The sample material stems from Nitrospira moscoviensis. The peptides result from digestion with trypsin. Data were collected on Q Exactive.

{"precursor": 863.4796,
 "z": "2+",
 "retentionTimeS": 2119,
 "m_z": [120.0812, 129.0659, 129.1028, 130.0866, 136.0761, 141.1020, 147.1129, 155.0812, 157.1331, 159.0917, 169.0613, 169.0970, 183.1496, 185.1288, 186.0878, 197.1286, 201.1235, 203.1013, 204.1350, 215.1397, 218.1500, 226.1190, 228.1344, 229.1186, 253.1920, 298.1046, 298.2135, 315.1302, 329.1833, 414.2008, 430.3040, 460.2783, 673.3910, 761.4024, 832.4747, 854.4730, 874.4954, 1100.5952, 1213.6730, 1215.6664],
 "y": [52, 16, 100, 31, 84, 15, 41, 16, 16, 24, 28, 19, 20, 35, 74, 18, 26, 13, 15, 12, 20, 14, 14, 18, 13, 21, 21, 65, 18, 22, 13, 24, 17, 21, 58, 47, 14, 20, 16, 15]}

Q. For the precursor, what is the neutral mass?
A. Mass (neutral) 1724.945 Da, computed as (m/z − 1.00728) × 2.

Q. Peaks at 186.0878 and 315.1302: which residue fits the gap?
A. Peak-to-peak difference 129.0424; matches glutamate (E), residue mass 129.0426.

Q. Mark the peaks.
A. 129.1028 y1-H2O, 130.0866 y1-NH3, 147.1129 y1, 157.1331 internal AL-CO, 169.0613 b2-NH3, 185.1288 internal AL, 186.0878 b2, 201.1235 y2-NH3, 218.1500 y2, 228.1344 internal LN, 229.1186 internal EV, 298.1046 b3-NH3, 315.1302 b3, 329.1833 y3-H2O, 414.2008 b4, 460.2783 y4, 673.3910 y6, 854.4730 parent-H2O++, 1100.5952 y10, 1213.6730 y11

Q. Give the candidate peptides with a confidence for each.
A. GQEVVLNEALNVIEAK (90%)

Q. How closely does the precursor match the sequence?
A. The error is +8.0 ppm, given a calculated m/z of 863.4727.